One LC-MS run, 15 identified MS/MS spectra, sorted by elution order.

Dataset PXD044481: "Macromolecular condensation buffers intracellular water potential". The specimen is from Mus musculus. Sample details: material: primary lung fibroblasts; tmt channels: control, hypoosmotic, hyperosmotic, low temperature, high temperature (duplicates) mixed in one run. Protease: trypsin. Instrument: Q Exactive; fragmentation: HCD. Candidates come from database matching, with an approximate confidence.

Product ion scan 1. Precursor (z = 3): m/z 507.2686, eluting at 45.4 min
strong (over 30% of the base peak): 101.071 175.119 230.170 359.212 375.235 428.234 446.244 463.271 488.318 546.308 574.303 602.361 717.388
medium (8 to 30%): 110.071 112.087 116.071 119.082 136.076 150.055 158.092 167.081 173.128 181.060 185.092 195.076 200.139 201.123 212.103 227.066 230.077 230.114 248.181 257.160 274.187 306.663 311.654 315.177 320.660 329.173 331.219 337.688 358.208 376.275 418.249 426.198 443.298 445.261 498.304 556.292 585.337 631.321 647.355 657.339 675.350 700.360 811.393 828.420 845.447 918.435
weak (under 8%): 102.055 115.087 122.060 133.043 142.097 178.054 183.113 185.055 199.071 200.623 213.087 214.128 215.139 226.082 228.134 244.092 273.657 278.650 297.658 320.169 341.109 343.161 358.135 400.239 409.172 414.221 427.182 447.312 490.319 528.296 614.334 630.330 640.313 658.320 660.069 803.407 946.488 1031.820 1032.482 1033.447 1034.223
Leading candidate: [+229.1629]-ESQTQDNITVR - almost certain, 99%
Formula: C59[13C]4H107N18[15N]O24
Calculated mass: 1518.7841 Da
Backbone bonds with an ion: 10 of 10
What each peak is:
  574.303 b3
  375.235 y3
  175.119 y1
  446.244 b2
  717.388 y6
  359.212 b1
  101.071 Imm-Q
  602.361 y5
  488.318 y4
  230.170 cleaved tag
  546.308 a3
  428.234 b2-H2O
  274.187 y2
  173.128 internal TV-CO
  657.339 b4-H2O
  230.077 internal DN
  828.420 y7-NH3
  675.350 b4
  845.447 y7
  158.092 y1-NH3
  418.249 a2
  201.123 internal TV
  331.219 a1
  257.160 y2-NH3
  358.208 y3-NH3
  918.435 b6
  647.355 a4
  200.139 internal NI-CO
  700.360 y6-NH3
  556.292 b3-H2O
  585.337 y5-NH3
  212.103 internal QT-H2O
  230.114 internal QT
  112.087 Imm-R-NH3
  658.320 b4-NH3
  244.092 internal QD
  228.134 internal NI
  102.055 Imm-E
  183.113 internal TV-H2O
  414.221 y7-H2O 2+
  215.139 internal IT
  1032.482 b7
  343.161 internal DNI
  803.407 b5
  946.488 y8
  358.135 internal QDN

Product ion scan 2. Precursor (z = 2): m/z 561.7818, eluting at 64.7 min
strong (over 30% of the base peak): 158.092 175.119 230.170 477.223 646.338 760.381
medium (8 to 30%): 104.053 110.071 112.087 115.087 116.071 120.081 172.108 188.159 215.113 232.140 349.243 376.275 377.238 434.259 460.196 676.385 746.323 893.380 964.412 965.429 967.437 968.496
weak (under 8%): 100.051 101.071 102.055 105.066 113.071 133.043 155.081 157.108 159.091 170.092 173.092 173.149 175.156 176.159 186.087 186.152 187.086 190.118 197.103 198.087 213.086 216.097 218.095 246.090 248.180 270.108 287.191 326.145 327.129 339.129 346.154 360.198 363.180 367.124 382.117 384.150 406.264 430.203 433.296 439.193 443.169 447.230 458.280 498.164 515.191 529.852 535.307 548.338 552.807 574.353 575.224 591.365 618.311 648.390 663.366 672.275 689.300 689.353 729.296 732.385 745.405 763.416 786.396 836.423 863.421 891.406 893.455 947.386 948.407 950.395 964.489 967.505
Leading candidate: [+229.1629]-FGPDNMGR - almost certain, 99%
Formula: C45[13C]4H76N13[15N]O14S
Calculated mass: 1121.5491 Da
Backbone bonds with an ion: 6 of 7
What each peak is:
  230.170 cleaved tag
  477.223 y4
  175.119 y1
  646.338 b4
  760.381 b5
  158.092 y1-NH3
  434.259 b2
  746.323 y7
  377.238 b1
  112.087 Imm-R-NH3
  104.053 Imm-M
  215.113 y2-NH3
  349.243 a1
  460.196 y4-NH3
  232.140 y2
  120.081 Imm-F
  689.300 y6
  363.180 y3
  729.296 y7-NH3
  406.264 a2
  327.129 internal PDN
  384.150 internal GPDN
  732.385 a5
  346.154 y3-NH3
  270.108 internal GPD
  575.224 y5-NH3
  246.090 internal NM
  218.095 internal NM-CO
  157.108 y1-H2O
  515.191 internal PDNMG
  155.081 internal GP
  213.086 internal PD
  672.275 y6-NH3
Looks chimeric with: [+229.1629]-GFEISQGR (2+), giving y3 360.198, y4 447.230, b4 676.385, y6 689.353, b5 763.416, y7 836.423

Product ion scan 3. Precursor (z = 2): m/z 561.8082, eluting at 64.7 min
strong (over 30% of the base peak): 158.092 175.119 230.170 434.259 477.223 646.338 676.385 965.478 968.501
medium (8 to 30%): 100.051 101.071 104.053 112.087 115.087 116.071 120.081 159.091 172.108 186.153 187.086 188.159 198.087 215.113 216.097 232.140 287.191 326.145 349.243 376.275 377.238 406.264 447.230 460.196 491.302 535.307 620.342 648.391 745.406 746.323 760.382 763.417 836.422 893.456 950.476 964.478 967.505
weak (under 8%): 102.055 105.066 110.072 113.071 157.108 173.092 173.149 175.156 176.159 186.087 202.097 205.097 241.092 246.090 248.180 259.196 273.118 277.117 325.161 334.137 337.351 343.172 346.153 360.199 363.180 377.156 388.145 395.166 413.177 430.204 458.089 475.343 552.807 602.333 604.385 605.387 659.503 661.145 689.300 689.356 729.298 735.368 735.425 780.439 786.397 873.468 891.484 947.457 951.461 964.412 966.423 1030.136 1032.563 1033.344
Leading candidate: [+229.1629]-GFEISQGR - almost certain, 99%
Formula: C46[13C]4H80N13[15N]O15
Calculated mass: 1121.6032 Da
Backbone bonds with an ion: 6 of 7
What each peak is:
  230.170 cleaved tag
  175.119 y1
  158.092 y1-NH3
  676.385 b4
  434.259 b2
  112.087 Imm-R-NH3
  215.113 y2-NH3
  763.417 b5
  287.191 b1
  120.081 Imm-F
  101.071 Imm-Q
  535.307 a3
  232.140 y2
  447.230 y4
  406.264 a2
  648.391 a4
  836.422 y7
  745.406 b5-H2O
  689.356 y6
  430.204 y4-NH3
  259.196 a1
  343.172 y3-NH3
  102.055 Imm-E
  360.199 y3
  157.108 y1-H2O
  873.468 b6-H2O
  735.425 a5
  273.118 internal SQG
  552.807 precursor-H2O 2+
Looks chimeric with: [+229.1629]-FGPDNMGR (2+), giving y3 363.180, y4 477.223, b4 646.338, y6 689.300, y7 746.323, b5 760.382

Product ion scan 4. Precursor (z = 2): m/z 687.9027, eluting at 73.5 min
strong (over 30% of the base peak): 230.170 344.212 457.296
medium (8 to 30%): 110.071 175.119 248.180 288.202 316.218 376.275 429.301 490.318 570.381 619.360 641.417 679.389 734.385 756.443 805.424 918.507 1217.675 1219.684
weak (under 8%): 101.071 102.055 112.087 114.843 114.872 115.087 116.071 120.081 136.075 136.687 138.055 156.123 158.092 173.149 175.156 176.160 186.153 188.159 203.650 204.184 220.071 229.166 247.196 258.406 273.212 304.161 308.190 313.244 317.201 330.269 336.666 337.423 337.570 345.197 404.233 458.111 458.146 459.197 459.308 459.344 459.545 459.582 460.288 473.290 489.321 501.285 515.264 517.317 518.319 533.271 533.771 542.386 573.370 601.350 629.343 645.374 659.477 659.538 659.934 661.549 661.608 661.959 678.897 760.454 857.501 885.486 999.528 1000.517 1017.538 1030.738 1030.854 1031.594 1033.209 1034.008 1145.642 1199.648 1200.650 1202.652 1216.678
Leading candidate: [+229.1629]-NLIADENK[+229.1629] - almost certain, 99%
Formula: C54[13C]8H105N13[15N]2O19
Calculated mass: 1373.7920 Da
Backbone bonds with an ion: 7 of 7
What each peak is:
  230.170 cleaved tag
  344.212 b1
  457.296 b2
  805.424 y5
  619.360 y3
  570.381 b3
  756.443 b5
  376.275 y1
  429.301 a2
  490.318 y2
  918.507 y6
  734.385 y4
  641.417 b4
  316.218 a1
  679.389 precursor-NH3 2+
  885.486 b6
  1031.594 y7
  601.350 y3-H2O
  542.386 a3
  678.897 precursor-H2O 2+
  999.528 b7
  102.055 Imm-E
  473.290 y2-NH3

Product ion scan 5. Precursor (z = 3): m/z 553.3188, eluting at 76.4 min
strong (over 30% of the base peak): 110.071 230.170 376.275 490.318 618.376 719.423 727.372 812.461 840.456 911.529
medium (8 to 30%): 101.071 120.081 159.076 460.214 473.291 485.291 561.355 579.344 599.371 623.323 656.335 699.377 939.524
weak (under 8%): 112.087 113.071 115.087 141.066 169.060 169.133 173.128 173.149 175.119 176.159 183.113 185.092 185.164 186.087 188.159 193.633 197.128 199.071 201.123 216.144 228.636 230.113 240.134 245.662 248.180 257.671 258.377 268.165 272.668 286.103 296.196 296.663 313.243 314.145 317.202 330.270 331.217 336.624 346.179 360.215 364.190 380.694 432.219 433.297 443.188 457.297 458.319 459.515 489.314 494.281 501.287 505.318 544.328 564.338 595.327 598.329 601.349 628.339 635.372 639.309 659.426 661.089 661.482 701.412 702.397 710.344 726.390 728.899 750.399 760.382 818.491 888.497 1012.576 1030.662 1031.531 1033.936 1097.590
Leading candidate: [+42.0106]-SSSRPVALVTGANK[+229.1629] - almost certain, 99%
Formula: C68[13C]4H125N20[15N]O23
Calculated mass: 1656.9362 Da
Backbone bonds with an ion: 9 of 13
What each peak is:
  840.456 b8
  727.372 b7
  230.170 cleaved tag
  812.461 a8
  490.318 y2
  618.376 y4
  376.275 y1
  719.423 y5
  911.529 a9
  561.355 y3
  699.377 a7
  159.076 internal TG
  460.214 b4
  939.524 b9
  473.291 y2-NH3
  656.335 b6
  201.123 internal VT
  268.165 internal PVA
  183.113 internal VT-H2O
  628.339 a6
  230.113 internal TGA
  173.128 internal VT-CO
  141.066 internal TG-H2O
  245.662 y2 2+
  169.133 internal PV-CO
  702.397 y5-NH3
  443.188 b4-NH3
  601.349 y4-NH3
  818.491 y6
  544.328 y3-NH3
  186.087 internal AN
  701.412 y5-H2O
  199.071 b2-H2O
  360.215 y5 2+
  197.128 internal PV
  364.190 b7 2+
  272.668 y3-NH3 2+
  710.344 b7-NH3
  432.219 a4
  639.309 b6-NH3
  112.087 Imm-R-NH3
  1097.590 b11
  286.103 b3-H2O

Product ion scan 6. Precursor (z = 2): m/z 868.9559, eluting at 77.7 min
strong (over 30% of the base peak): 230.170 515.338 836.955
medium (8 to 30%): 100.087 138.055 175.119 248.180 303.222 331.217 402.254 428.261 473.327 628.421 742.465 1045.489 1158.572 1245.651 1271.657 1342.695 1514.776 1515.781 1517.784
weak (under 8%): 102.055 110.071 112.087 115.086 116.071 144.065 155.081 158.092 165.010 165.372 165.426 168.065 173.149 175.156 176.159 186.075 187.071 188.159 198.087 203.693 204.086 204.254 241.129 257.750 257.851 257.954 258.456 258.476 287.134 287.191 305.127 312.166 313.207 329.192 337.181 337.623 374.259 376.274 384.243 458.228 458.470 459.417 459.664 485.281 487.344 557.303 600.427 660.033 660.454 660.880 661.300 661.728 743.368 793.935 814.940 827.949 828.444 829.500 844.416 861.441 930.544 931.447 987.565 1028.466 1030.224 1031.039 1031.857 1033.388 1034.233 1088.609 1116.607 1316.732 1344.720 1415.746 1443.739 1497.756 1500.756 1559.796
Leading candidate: [+229.1629]-TALINSTGEEVAM[+15.9949]R - almost certain, 99%
Formula: C69[13C]4H126N19[15N]O26S
Calculated mass: 1735.8977 Da
Backbone bonds with an ion: 13 of 13
What each peak is:
  836.955 precursor-CH4SO 2+
  230.170 cleaved tag
  515.338 b3
  402.254 b2
  175.119 y1
  628.421 b4
  1045.489 y10-CH4SO
  331.217 b1
  1158.572 y11-CH4SO
  1342.695 y13-CH4SO
  428.261 y4-CH4SO
  742.465 b5
  303.222 a1
  1245.651 b10
  1271.657 y12-CH4SO
  158.092 y1-NH3
  931.447 y9-CH4SO
  487.344 a3
  374.259 a2
  557.303 y5-CH4SO
  1116.607 b9
  1316.732 a11
  844.416 y8-CH4SO
  1344.720 b11
  829.500 b6
  112.087 Imm-R-NH3
  743.368 y7-CH4SO
  930.544 b7
  600.427 a4
  102.055 Imm-E
  1415.746 b12
  329.192 y3-CH4SO
  384.243 b2-H2O
  987.565 b8
  1088.609 a9
  305.127 y2-NH3

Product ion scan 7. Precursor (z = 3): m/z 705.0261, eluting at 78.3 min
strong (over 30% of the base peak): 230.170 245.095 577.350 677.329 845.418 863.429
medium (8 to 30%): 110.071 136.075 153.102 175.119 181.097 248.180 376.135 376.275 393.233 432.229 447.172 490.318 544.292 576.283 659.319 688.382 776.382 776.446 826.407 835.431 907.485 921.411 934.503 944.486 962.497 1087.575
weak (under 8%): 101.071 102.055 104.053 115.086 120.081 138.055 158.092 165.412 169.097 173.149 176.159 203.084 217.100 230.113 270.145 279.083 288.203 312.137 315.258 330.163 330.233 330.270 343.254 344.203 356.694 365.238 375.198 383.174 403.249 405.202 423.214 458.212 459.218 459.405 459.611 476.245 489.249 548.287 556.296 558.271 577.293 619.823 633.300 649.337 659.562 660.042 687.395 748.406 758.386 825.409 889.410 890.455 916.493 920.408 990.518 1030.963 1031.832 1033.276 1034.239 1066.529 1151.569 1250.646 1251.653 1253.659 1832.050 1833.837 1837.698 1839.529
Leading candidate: [+229.1629]-SDGSTVSVPM[+15.9949]MAQSNK[+229.1629] - highly likely, 95%
Formula: C81[13C]8H151N21[15N]2O31S2
Calculated mass: 2112.0597 Da
Backbone bonds with an ion: 11 of 15
What each peak is:
  230.170 cleaved tag
  845.418 b7-H2O
  863.429 b7
  577.350 y3
  677.329 b5
  376.275 y1
  944.486 b8-H2O
  907.485 y6
  490.318 y2
  1087.575 y8-CH4SO
  376.135 internal PM[+15.9949]M
  962.497 b8
  776.446 y5
  576.283 b4
  432.229 b2
  659.319 b5-H2O
  688.382 y4-NH3
  934.503 a8
  835.431 a7
  447.172 internal PM[+15.9949]MA
  687.395 y4-H2O
  649.337 a5
  1251.653 y9 M+1
  101.071 Imm-Q
  489.249 b3
  104.053 Imm-M
  558.271 b4-H2O
  1250.646 y9
  1151.569 y8
  344.203 y4-H2O 2+
  990.518 y7-CH4SO
  548.287 a4
  758.386 b6-H2O
  890.455 y6-NH3

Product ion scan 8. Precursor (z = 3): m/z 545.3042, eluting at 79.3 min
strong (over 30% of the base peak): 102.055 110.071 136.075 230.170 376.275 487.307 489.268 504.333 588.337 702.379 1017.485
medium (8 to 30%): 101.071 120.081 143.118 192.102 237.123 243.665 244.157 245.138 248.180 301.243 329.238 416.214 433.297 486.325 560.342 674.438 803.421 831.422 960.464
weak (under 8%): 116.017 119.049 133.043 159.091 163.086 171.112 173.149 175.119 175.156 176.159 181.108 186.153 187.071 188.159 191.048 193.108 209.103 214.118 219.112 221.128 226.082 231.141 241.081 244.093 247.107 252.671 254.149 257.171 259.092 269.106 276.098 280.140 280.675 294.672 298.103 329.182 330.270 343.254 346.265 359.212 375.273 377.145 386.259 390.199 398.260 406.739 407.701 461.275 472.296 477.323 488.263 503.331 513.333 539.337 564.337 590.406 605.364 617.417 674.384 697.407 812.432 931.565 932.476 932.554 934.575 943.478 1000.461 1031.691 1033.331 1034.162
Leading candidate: [+229.1629]-VC[+57.0215]VNEEGIQK[+229.1629] - almost certain, 99%
Formula: C64[13C]8H122N16[15N]2O22S
Calculated mass: 1632.8911 Da
Backbone bonds with an ion: 9 of 9
What each peak is:
  376.275 y1
  504.333 y2
  230.170 cleaved tag
  489.268 b2
  702.379 b4
  588.337 b3
  102.055 Imm-E
  487.307 y2-NH3
  1017.485 b7
  329.238 b1
  831.422 b5
  674.438 y4
  143.118 internal GI-CO
  244.157 y2-NH3 2+
  560.342 a3
  960.464 b6
  803.421 a5
  101.071 Imm-Q
  301.243 a1
  486.325 y2-H2O
  244.093 internal NE
  617.417 y3
  461.275 a2
  241.081 internal EE-H2O
  226.082 internal NE-H2O
  133.043 Imm-C(cam)
  932.476 a6
  1000.461 b7-NH3
  674.384 a4
  252.671 y2 2+
  171.112 internal GI
  187.071 internal EG
  259.092 internal EE
  214.118 internal VN

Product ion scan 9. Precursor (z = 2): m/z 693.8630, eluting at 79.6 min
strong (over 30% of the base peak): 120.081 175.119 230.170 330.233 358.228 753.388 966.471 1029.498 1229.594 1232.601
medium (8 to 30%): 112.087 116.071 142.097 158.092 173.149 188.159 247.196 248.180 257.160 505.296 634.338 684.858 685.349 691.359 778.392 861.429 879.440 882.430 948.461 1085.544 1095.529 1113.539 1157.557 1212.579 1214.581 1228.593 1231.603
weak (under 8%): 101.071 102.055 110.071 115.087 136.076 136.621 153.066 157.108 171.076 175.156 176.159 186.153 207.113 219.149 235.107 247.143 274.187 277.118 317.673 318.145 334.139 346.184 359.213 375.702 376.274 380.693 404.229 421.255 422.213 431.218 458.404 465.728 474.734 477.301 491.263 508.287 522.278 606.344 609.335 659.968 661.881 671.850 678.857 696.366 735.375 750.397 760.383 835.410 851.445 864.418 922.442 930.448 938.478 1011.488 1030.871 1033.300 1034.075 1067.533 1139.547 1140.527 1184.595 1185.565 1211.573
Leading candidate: [+229.1629]-QFEGSTSFVR - almost certain, 99%
Formula: C59[13C]4H96N15[15N]O19
Calculated mass: 1385.7142 Da
Backbone bonds with an ion: 9 of 9
What each peak is:
  175.119 y1
  230.170 cleaved tag
  120.081 Imm-F
  358.228 b1
  1029.498 y9
  330.233 a1
  753.388 y7
  966.471 b7
  634.338 b3
  948.461 b7-H2O
  257.160 y2-NH3
  158.092 y1-NH3
  778.392 b5
  505.296 b2
  691.359 b4
  882.430 y8
  1113.539 b8
  684.858 precursor-H2O 2+
  879.440 b6
  685.349 precursor-NH3 2+
  1085.544 a8
  1095.529 b8-H2O
  861.429 b6-H2O
  112.087 Imm-R-NH3
  219.149 internal FV-CO
  274.187 y2
  477.301 a2
  404.229 y3-NH3
  606.344 a3
  508.287 y4
  421.255 y3
  938.478 a7
  235.107 internal SF
  247.143 internal FV
  760.383 b5-H2O
  157.108 y1-H2O
  277.118 internal FE
  851.445 a6
  750.397 a5
  609.335 y5
  207.113 internal SF-CO
  334.139 internal FEG
  696.366 y6
  102.055 Imm-E
  491.263 y4-NH3
  735.375 y7-H2O
  864.418 y8-H2O
  1011.488 y9-H2O
  101.071 Imm-Q

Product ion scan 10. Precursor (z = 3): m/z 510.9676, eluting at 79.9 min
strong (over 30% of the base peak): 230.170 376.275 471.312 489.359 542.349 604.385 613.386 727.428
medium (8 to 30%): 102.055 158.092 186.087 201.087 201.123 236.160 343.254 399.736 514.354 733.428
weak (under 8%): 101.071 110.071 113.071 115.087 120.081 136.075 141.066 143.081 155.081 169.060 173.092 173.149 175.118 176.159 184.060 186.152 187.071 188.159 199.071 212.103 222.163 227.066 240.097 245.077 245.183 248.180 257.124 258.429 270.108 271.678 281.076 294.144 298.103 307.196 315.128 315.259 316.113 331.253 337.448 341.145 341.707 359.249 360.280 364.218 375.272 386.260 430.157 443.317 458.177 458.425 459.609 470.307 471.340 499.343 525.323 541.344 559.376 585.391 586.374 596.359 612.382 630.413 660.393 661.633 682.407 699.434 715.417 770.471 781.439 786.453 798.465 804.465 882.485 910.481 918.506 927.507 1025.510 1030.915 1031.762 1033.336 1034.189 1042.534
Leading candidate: [+229.1629]-LQAANAEDIK[+229.1629] - almost certain, 99%
Formula: C61[13C]8H117N15[15N]2O21
Calculated mass: 1529.8819 Da
Backbone bonds with an ion: 9 of 9
What each peak is:
  376.275 y1
  542.349 b3
  471.312 b2
  489.359 y2
  604.385 y3
  613.386 b4
  727.428 b5
  230.170 cleaved tag
  343.254 b1
  102.055 Imm-E
  514.354 a3
  186.087 internal AN
  733.428 y4
  201.087 internal AE
  158.092 internal AN-CO
  315.259 a1
  798.465 b6
  715.417 y4-H2O
  585.391 a4
  173.092 internal AE-CO
  1042.534 b8
  699.434 a5
  525.323 b3-NH3
  804.465 y5
  443.317 a2
  298.103 internal AED-H2O
  316.113 internal AED
  245.077 internal ED
  257.124 internal AAN
  227.066 internal ED-H2O
  586.374 y3-H2O
  143.081 internal AA
  770.471 a6
  1025.510 b8-NH3
  359.249 y1-NH3
  115.087 internal AA-CO
  245.183 y2 2+
  918.506 y6
  927.507 b7
  315.128 internal NAE
  101.071 Imm-Q
  596.359 b4-NH3
  910.481 b7-NH3
  786.453 y5-H2O
  430.157 internal NAED
  781.439 b6-NH3

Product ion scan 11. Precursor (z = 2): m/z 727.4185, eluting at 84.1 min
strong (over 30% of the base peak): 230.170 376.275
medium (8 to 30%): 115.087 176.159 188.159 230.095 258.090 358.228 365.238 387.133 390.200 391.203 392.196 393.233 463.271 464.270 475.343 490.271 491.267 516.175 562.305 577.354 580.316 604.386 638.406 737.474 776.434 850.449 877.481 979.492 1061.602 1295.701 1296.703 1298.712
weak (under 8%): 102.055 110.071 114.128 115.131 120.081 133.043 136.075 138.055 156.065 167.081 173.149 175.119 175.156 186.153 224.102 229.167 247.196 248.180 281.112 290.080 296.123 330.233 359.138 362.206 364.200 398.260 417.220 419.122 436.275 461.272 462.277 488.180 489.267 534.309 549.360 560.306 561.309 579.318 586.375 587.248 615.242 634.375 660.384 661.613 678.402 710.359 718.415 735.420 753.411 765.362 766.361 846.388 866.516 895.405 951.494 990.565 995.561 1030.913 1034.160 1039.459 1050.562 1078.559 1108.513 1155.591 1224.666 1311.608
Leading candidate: [+229.1629]-YALTGDEVK[+229.1629] - almost certain, 99%
Formula: C60[13C]8H110N12[15N]2O20
Calculated mass: 1452.8230 Da
Backbone bonds with an ion: 8 of 8
What each peak is:
  230.170 cleaved tag
  376.275 y1
  475.343 y2
  464.270 b2
  393.233 b1
  604.386 y3
  850.449 b6
  577.354 b3
  877.481 y6
  365.238 a1
  1061.602 y8
  979.492 b7
  776.434 y5
  990.565 y7
  436.275 a2
  136.075 Imm-Y
  678.402 b4
  1078.559 b8
  102.055 Imm-E
  951.494 a7
  549.360 a3
  718.415 precursor-H2O 2+
  586.375 y3-H2O
  735.420 b5
  1050.562 a8

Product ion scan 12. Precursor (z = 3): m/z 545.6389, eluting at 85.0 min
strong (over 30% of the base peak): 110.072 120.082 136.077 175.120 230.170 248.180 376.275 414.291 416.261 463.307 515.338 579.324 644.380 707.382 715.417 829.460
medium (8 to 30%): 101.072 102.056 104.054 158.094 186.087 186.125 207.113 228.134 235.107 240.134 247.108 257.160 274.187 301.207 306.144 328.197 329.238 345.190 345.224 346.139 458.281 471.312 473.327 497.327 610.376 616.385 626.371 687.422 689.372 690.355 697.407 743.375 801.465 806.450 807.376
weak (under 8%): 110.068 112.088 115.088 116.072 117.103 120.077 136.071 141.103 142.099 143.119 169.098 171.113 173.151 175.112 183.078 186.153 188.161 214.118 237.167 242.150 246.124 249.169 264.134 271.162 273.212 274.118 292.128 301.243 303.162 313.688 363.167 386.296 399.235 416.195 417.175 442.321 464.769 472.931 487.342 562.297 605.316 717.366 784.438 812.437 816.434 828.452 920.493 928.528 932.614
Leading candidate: [+229.1629]-ALTEANVQYAAVR - almost certain, 99%
Formula: C69[13C]4H120N19[15N]O22
Calculated mass: 1633.8991 Da
Backbone bonds with an ion: 12 of 12
What each peak is:
  644.380 b4
  579.324 y5
  230.170 cleaved tag
  175.120 y1
  829.460 b6
  707.382 y6
  715.417 b5
  416.261 y4
  515.338 b3
  414.291 b2
  136.077 Imm-Y
  301.207 b1
  497.327 b3-H2O
  690.355 y6-NH3
  616.385 a4
  102.056 Imm-E
  257.160 y2-NH3
  345.224 y3
  186.087 internal AN
  207.113 internal YA-CO
  158.094 y1-NH3
  806.450 y7
  101.072 Imm-Q
  235.107 internal YA
  801.465 a6
  306.144 internal YAA
  697.407 b5-H2O
  328.197 y3-NH3
  626.371 b4-H2O
  274.187 y2
  186.125 internal NV-CO
  228.134 internal VQ
  687.422 a5
  143.119 internal AV-CO
  928.528 b7
  171.113 internal AV
  399.235 y4-NH3
  363.167 internal QYA
  264.134 internal QY-CO
  273.212 a1
  292.128 internal QY
  386.296 a2
  214.118 internal NV
  812.437 b6-NH3
  112.088 Imm-R-NH3
  920.493 y8
  562.297 y5-NH3
  242.150 internal AAV
  487.342 a3
Looks chimeric with: [+229.1629]-VEM[+15.9949]SDMSFSK[+229.1629] (3+), giving y1 376.275, b2 458.281, y2 463.307, b3 605.316, y3 610.376, b5 807.376, y5 828.452

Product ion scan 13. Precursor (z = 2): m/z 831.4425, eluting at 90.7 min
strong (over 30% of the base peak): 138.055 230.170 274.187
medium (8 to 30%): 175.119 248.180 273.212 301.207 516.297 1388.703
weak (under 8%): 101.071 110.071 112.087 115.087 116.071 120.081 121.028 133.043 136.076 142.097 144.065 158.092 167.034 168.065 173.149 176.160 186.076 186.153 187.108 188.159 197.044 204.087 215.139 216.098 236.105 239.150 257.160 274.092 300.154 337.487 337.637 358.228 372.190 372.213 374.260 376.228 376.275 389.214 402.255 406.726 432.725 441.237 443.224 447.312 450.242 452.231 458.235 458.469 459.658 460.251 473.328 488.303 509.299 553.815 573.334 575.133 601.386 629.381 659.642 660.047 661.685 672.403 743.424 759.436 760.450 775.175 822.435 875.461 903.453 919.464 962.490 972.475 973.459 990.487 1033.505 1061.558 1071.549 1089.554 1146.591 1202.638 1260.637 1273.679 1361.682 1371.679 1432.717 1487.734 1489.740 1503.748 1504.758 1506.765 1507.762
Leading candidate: [+229.1629]-ATNLNC[+57.0215]SVIADVR - almost certain, 99%
Formula: C66[13C]4H121N20[15N]O23S
Calculated mass: 1660.8769 Da
Backbone bonds with an ion: 12 of 12
What each peak is:
  274.187 y2
  230.170 cleaved tag
  175.119 y1
  516.297 b3
  1388.703 b11
  301.207 b1
  273.212 a1
  629.381 b4
  990.487 b7
  257.160 y2-NH3
  1089.554 b8
  743.424 b5
  402.255 b2
  1361.682 y12
  158.092 y1-NH3
  1033.505 y9
  903.453 b6
  601.386 a4
  972.475 b7-H2O
  1202.638 b9
  1146.591 y10
  389.214 y3
  488.303 a3
  1061.558 a8
  112.087 Imm-R-NH3
  919.464 y8
  133.043 Imm-C(cam)
  875.461 a6
  822.435 precursor-H2O 2+
  1371.679 b11-NH3
  460.251 y4
  1071.549 b8-H2O
  372.190 y3-NH3
  1260.637 y11
  759.436 y7
  187.108 internal SV
  1273.679 b10
  374.260 a2
  672.403 y6
  443.224 y4-NH3
  962.490 a7
  973.459 b7-NH3
  300.154 internal IAD
  573.334 y5
  216.098 internal TN

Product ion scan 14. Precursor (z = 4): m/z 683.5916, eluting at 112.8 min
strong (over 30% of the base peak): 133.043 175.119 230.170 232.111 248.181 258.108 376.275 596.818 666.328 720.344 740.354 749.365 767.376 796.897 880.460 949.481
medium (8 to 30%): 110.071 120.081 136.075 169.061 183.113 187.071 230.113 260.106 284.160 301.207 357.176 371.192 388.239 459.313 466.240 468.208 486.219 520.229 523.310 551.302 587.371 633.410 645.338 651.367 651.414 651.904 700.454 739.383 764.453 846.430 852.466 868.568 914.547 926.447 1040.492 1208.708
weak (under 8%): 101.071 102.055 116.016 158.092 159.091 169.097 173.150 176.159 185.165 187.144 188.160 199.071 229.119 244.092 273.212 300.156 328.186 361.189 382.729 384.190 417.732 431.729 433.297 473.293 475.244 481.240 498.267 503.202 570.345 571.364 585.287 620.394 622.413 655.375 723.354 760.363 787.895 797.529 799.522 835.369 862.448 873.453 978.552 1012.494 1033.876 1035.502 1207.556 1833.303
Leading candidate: [+229.1629]-ASYDTLC[+57.0215]VLDGDK[+229.1629]DSINC[+57.0215]AR - almost certain, 99%
Formula: C108[13C]8H189N29[15N]2O40S2
Calculated mass: 2730.3359 Da
Backbone bonds with an ion: 14 of 19
What each peak is:
  666.328 b4
  767.376 b5
  230.170 cleaved tag
  796.897 y12 2+
  133.043 Imm-C(cam)
  740.354 y11 2+
  596.818 y8 2+
  175.119 y1
  720.344 y6
  749.365 b5-H2O
  880.460 b6
  232.111 internal C[+57.0215]V-CO
  926.447 y14 2+
  136.075 Imm-Y
  523.310 a3
  846.430 y13 2+
  1040.492 b7
  551.302 b3
  388.239 b2
  301.207 b1
  260.106 internal C[+57.0215]V
  520.229 y4
  739.383 a5
  852.466 a6
  645.338 internal DGDK[+229.1629]
  1207.556 y19-NH3 2+
  229.119 internal LD
  862.448 b6-H2O
  328.186 internal VLD
  158.092 y1-NH3
  1012.494 a7
  473.293 internal DK[+229.1629]
  503.202 y4-NH3
  273.212 a1
  835.369 y7
  787.895 y12-H2O 2+

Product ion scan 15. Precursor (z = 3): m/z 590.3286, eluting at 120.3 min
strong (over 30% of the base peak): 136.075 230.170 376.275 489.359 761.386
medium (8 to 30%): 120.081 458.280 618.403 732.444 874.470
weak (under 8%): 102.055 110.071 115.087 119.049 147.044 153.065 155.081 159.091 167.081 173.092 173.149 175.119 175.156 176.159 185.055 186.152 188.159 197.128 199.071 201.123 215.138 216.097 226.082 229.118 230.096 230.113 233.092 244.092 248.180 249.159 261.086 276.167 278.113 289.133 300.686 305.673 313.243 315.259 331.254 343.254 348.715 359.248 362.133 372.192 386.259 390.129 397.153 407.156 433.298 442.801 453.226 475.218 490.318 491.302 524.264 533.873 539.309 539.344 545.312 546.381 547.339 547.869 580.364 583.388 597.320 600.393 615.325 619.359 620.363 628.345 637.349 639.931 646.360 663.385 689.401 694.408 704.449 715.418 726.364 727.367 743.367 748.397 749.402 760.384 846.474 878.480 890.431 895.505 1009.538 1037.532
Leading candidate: [+229.1629]-LDSTDIYNELK[+229.1629] - almost certain, 99%
Formula: C73[13C]8H131N15[15N]2O26
Calculated mass: 1767.9660 Da
Backbone bonds with an ion: 10 of 10
What each peak is:
  136.075 Imm-Y
  761.386 b5
  376.275 y1
  230.170 cleaved tag
  489.359 y2
  874.470 b6
  458.280 b2
  732.444 y4
  618.403 y3
  343.254 b1
  278.113 internal YN
  102.055 Imm-E
  226.082 internal NE-H2O
  244.092 internal NE
  545.312 b3
  715.418 y4-NH3
  646.360 b4
  846.474 a6
  878.480 y5-NH3
  216.097 internal NE-CO
  315.259 a1
  1037.532 b7
  600.393 y3-H2O
  628.345 b4-H2O
  895.505 y5
  201.123 internal DI-CO
  359.248 y1-NH3
  229.118 internal DI
  407.156 internal YNE
  1009.538 a7